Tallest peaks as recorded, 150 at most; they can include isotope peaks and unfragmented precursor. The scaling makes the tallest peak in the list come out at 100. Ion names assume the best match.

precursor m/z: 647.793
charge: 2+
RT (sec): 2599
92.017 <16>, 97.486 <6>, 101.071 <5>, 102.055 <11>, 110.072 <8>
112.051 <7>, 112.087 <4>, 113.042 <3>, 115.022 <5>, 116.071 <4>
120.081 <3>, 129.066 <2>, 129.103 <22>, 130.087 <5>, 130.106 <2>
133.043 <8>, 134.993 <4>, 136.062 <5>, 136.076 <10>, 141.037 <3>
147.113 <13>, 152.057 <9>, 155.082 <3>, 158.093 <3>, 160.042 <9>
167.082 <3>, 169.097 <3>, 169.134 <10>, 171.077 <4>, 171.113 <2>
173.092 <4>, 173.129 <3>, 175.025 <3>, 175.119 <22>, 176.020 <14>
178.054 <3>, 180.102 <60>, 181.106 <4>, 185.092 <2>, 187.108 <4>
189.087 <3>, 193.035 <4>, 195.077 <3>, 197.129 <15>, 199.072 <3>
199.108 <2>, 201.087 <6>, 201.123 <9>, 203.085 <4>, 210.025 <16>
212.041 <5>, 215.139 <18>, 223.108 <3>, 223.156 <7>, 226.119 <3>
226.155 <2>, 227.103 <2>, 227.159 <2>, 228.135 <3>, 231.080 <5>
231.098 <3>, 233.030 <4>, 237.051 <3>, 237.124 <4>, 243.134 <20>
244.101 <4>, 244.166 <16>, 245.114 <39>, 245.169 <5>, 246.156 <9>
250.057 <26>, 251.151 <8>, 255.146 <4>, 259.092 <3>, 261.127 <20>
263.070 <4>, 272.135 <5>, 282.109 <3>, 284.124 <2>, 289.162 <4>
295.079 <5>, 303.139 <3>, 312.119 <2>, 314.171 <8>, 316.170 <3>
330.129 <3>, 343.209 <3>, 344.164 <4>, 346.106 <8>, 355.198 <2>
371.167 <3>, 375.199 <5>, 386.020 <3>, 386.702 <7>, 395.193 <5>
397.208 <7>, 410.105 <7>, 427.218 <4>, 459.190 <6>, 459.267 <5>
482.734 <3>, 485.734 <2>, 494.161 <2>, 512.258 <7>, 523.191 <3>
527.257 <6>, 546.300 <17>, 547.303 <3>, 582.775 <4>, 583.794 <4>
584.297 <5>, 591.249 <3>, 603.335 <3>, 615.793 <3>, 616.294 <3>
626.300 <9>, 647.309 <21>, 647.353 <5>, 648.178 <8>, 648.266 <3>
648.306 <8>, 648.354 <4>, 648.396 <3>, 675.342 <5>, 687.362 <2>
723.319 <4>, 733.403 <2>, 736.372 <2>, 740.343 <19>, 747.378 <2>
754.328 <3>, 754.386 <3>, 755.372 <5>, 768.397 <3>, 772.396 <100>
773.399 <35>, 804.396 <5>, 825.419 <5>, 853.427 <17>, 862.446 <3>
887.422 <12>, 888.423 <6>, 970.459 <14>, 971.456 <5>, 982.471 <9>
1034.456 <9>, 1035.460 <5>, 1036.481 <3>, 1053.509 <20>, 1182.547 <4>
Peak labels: 175.119 [y1 +R]; 289.162 [y2 +N]; 459.267 [y4 +GL]; 546.300 [y5 +S]; 675.342 [y6 +E]; 772.396 [y7 +P]; 386.702 [y7 2+]; 887.422 [y8 +D]; 1034.456 [y9 +M(ox)]; 591.249 [y10 2+ +M(ox)]; 261.127 [b2 +LM(ox)]; 523.191 [b4 +M(ox)D]; 158.093 [y1-NH3]; 272.135 [y2-NH3]; 754.386 [y7-H2O]; 755.372 [y7-NH3]; 970.459 [y9-CH4SO]; 197.129 [b2-CH4SO]; 344.164 [b3-CH4SO]; 459.190 [b4-CH4SO]; 615.793 [p-CH4SO 2+]; 410.105 [int M(ox)M(ox)D]; 102.055 [imm E]; 112.087 [imm R-NH3]; 547.303 [y5 isotope]; 616.294 [p-CH4SO 2+ isotope]; 773.399 [y7 isotope]; 888.423 [y8 isotope]; 971.456 [y9-CH4SO isotope]; 1035.460 [y9 isotope]
Interpretation: LM(ox)M(ox)DPESGLNR (prob. 99%)
PTMs: oxidation on M2 and oxidation on M3
Molecular formula: C51H87N15O20S2
Share of listed intensity explained: 30%
Bond coverage: 9 of 10
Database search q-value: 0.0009
Neutral mass: 1293.571 Da
Residues the ladder does not order: G8-L9
Probable co-eluting peptide: LEAELNNHEAR/2 at m/z 648.32, with 243.134 [b2]; 246.156 [y2]; 314.171 [b3]; 375.199 [y3]; 512.258 [y4]; 626.300 [y5]; 740.343 [y6]; 853.427 [y7]; 982.471 [y8]; 1053.509 [y9]; 1182.547 [y10]

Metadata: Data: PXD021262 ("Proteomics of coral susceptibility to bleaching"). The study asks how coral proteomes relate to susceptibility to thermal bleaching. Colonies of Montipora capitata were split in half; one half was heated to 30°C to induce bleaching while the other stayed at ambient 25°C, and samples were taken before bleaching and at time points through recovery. Conditions of this sample: organism: Montipora capitata; material: coral tissue and skeletal matrix. Enzymatic digestion was performed using trypsin. These are HCD spectra acquired on Q Exactive.